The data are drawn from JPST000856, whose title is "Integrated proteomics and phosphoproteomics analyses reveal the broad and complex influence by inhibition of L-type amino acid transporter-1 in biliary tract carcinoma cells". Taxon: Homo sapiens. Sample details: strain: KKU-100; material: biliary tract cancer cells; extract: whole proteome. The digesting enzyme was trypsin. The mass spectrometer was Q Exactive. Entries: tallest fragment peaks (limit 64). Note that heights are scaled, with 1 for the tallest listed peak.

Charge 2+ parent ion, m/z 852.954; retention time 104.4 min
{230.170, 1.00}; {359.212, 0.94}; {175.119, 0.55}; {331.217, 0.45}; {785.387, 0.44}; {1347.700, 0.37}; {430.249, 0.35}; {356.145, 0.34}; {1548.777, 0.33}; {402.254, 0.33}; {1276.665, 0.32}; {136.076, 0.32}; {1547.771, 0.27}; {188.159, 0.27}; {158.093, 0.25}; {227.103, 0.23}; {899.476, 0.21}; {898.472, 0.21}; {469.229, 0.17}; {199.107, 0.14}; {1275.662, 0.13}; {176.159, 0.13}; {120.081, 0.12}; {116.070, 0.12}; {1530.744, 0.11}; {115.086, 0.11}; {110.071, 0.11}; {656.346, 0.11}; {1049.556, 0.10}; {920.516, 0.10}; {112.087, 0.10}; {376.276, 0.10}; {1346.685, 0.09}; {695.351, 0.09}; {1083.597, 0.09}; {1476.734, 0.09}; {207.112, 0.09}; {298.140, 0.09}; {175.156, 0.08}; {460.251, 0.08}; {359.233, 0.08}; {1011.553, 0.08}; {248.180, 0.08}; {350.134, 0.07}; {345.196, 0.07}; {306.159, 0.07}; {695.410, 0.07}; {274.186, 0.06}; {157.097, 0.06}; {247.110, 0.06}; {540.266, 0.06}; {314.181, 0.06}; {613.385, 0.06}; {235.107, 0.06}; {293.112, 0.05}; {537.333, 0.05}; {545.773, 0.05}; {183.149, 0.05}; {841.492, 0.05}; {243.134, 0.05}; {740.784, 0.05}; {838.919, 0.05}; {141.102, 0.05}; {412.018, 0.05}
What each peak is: {"y1": 175.119, "y2": 274.186, "y4": 460.251, "y8": 920.516, "y9": 1049.556, "y11": 1275.662, "y12": 1346.685, "b1": 359.212, "b2": 430.249, "b4": 656.346, "b5": 785.387, "b6": 898.472, "b7": 1011.553, "y1-NH3": 158.093, "y3-NH3": 314.181, "a1": 331.217, "a2": 402.254, "internal-GV": 157.097, "internal-PE-CO": 199.107, "internal-AY-CO": 207.112, "internal-PE": 227.103, "internal-AY": 235.107, "internal-EL": 243.134, "internal-YE": 293.112, "internal-APE": 298.140, "internal-YEG": 350.134, "internal-PEE": 356.145, "internal-PEEL": 469.229, "immonium R-NH3": 112.087, "immonium Y": 136.076, "tag ion": 230.170, "b6 iso1": 899.476}
Peptide call: (+229.16)-EAPEELLAYEGVR, 0.99
Molecular formula: C73[13C]4H122N17[15N]O25
Calculated mass: 1703.8933 Da
Explained intensity: 67%
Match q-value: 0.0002
Protein: Transducin beta-like protein 3 (TBL3, Q12788)
Residues: 742-754
Measured neutral mass: 1703.893 Da